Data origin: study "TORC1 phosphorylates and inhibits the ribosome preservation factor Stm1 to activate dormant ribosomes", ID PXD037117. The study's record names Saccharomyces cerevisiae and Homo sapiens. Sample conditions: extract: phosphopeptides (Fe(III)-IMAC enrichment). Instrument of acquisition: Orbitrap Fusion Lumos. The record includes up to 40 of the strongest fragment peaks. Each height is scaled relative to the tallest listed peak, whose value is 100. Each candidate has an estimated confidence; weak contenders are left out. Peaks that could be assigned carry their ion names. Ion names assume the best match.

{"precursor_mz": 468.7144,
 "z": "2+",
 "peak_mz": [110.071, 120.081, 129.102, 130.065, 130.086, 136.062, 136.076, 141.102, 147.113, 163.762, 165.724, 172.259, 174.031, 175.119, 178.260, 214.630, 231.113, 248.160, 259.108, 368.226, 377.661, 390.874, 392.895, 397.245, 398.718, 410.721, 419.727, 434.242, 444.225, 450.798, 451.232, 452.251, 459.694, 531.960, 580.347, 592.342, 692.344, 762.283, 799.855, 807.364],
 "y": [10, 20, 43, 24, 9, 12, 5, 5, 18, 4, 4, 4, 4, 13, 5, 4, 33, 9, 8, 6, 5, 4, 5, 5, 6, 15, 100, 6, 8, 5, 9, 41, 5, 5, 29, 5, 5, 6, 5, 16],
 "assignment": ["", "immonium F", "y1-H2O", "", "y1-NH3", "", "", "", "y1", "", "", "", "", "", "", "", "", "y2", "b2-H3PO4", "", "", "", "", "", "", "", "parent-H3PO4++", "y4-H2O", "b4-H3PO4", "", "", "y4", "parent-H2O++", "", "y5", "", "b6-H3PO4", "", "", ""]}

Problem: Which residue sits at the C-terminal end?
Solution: K = lysine.

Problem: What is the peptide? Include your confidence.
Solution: [Acetyl]-S[Phospho]FKGFTK
Probability: 99%
Could also be: none